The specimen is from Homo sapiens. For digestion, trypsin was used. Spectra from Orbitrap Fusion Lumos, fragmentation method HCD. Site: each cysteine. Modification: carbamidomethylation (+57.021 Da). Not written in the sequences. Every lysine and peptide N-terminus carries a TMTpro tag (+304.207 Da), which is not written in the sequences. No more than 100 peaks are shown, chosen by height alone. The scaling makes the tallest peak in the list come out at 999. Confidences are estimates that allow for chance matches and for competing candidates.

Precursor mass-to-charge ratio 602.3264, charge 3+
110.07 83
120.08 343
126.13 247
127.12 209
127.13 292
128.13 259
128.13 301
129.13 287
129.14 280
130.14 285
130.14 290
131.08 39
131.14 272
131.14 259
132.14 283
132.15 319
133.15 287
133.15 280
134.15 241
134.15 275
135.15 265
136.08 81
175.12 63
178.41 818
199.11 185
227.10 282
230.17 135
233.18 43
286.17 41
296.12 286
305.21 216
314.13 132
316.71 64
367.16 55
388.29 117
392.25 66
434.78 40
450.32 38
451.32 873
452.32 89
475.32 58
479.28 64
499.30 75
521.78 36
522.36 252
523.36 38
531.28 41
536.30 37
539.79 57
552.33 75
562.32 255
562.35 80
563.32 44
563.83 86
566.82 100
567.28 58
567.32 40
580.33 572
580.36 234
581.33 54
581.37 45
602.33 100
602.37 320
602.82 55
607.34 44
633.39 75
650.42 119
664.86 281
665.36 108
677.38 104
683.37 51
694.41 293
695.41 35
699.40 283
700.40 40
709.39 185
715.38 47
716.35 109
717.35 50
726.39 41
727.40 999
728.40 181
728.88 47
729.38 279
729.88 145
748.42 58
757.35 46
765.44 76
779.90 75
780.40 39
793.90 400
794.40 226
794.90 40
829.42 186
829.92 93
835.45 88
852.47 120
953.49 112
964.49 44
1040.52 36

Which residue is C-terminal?
Lysine [K].

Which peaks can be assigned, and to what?
immonium F 120.08, reporter 126.13, reporter 127.12, reporter 127.13, reporter 128.13, reporter 128.13, reporter 129.13, reporter 129.14, reporter 130.14, reporter 130.14, reporter 131.14, reporter 131.14, reporter 132.14, reporter 132.15, reporter 133.15, reporter 133.15, reporter 134.15, reporter 134.15, reporter 135.15, int. PE-CO 199.11, int. PE 227.10, int. PES-H2O 296.12, whole tag 305.21, int. PES 314.13, b1 392.25, y1 451.32, y1 isotope 452.32, b2 479.28, y7-NH3++ 531.28, y7++ 539.79, a3 552.33, b3-H2O 562.32, y2-H2O 562.35, b3-H2O isotope 563.32, b3 580.33, y2 580.36, b3 isotope 581.33, y2 isotope 581.37, parent+++ 602.33, y3-NH3 677.38, y3 694.41, y3 isotope 695.41, a4 699.40, a4 isotope 700.40, b4-H2O 709.39, b4 727.40, b4 isotope 728.40, y4-NH3 748.42, y4 765.44, y5-NH3 835.45, y5 852.47, b6 953.49, y6-NH3 964.49, b7 1040.52

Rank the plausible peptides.
SSTFPESANEK
Confidence: 0.99

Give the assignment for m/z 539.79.
The peak at m/z 539.79 is assigned to y7++, which represents the last 7 residues (PESANEK), charge 2+.

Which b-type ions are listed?
b1, b2, b3, b4, b6 and b7.